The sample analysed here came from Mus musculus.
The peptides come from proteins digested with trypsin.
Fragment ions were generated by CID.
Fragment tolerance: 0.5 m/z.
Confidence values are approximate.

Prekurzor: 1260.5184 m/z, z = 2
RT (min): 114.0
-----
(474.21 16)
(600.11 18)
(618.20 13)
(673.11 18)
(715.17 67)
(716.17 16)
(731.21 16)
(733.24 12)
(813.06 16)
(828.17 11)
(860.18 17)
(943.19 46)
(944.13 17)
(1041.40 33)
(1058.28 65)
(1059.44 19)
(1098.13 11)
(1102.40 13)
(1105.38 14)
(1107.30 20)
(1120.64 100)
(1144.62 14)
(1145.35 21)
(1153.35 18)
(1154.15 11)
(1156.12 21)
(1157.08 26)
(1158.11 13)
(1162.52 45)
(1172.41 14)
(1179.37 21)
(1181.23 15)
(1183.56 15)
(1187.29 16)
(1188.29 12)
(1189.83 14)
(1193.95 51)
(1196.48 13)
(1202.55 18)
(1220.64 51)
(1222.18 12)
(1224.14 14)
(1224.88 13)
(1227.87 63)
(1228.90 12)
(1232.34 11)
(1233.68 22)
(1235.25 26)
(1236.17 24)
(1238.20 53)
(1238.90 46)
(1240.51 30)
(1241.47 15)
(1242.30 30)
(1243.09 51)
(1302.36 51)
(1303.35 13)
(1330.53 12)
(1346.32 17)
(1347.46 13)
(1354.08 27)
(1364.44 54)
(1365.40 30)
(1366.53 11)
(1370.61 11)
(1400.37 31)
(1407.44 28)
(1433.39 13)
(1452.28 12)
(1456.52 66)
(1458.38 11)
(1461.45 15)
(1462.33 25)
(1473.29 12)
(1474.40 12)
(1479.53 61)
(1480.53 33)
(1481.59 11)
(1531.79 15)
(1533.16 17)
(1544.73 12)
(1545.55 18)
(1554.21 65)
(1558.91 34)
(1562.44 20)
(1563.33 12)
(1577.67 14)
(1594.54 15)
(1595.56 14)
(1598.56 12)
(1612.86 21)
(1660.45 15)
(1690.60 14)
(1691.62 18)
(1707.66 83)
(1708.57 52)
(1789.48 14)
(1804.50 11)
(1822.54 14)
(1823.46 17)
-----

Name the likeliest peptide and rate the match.
[+229.1629]-DEGS[+79.9663]DIDDEDMEELLNDTR
Probability correct: 99%

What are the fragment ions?
| m/z | ion |
|---|---|
| 474.21 | b2 |
| 600.11 | b4-98 |
| 618.20 | y5 |
| 715.17 | b5-98 |
| 716.17 | b5-98 13C |
| 731.21 | y6 |
| 813.06 | b5 |
| 860.18 | y7 |
| 943.19 | b7-98 |
| 944.13 | b7-98 13C |
| 1041.40 | b7 |
| 1058.28 | b8-98 |
| 1059.44 | b8-98 13C |
| 1102.40 | y9-18 |
| 1120.64 | y9 |
| 1187.29 | b9-98 |
| 1188.29 | b9-98 13C |
| 1302.36 | b10-98 |
| 1303.35 | b10-98 13C |
| 1364.44 | y11 |
| 1365.40 | y11 13C |
| 1400.37 | b10 |
| 1433.39 | b11-98 |
| 1479.53 | y12 |
| 1480.53 | y12 13C |
| 1562.44 | b12-98 |
| 1563.33 | b12-98 13C |
| 1594.54 | y13 |
| 1595.56 | y13 13C |
| 1660.45 | b12 |
| 1690.60 | y14-17 |
| 1691.62 | b13-98 |
| 1707.66 | y14 |
| 1708.57 | y14 13C |
| 1789.48 | b13 |
| 1822.54 | y15 |
| 1823.46 | y15 13C |